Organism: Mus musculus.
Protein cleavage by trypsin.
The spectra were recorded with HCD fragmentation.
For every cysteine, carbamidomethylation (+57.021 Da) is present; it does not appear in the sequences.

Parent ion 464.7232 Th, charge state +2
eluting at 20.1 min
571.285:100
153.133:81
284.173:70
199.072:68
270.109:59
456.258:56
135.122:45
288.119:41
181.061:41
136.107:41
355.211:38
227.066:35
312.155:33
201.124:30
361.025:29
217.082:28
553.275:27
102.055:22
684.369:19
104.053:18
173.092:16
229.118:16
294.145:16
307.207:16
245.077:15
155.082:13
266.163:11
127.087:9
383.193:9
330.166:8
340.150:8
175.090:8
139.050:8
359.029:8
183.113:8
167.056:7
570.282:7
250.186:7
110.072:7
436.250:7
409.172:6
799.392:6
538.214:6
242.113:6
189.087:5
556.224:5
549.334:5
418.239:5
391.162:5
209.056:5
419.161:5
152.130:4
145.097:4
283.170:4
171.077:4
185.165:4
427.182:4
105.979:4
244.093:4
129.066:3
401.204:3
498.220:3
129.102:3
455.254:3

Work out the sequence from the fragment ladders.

Precursor (2+) at m/z 464.7232: neutral mass 927.432 Da.

With water plus a proton (19.018) as the starting point, the y ladder from the C-terminus reads:
y1 153.133: +134.115 = K(+6.02)
y2 284.173: +131.040 = M
y3 355.211: +71.038 = A
y4 456.258: +101.047 = T
y5 571.285: +115.027 = D
y6 684.369: +113.084 = L/I
y7 799.392: +115.023 = D
Remainder from the last y ion to MH+: 129.05 = E

The matched sequence, EDIDTAMK[+6.0201], has a theoretical mass of 927.431 Da. Note that the steps do not separate L from I.

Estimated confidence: 0.99
Marked peaks: 571.285 = y5; 153.133 = y1; 284.173 = y2; 270.109 = int. DTA-H2O; 456.258 = y4; 135.122 = y1-H2O; 288.119 = int. DTA; 136.107 = y1-NH3; 355.211 = y3; 227.066 = b2-H2O; 201.124 = int. DI-CO; 217.082 = a2; 553.275 = y5-H2O; 102.055 = a1; 684.369 = y6; 104.053 = imm M; 173.092 = int. TA; 229.118 = int. DI; 245.077 = b2; 155.082 = int. TA-H2O; 266.163 = y2-H2O; 330.166 = a3; 340.150 = b3-H2O; 799.392 = y7; 556.224 = b5-H2O; 419.161 = int. DTAM; 145.097 = int. TA-CO; 401.204 = int. IDTA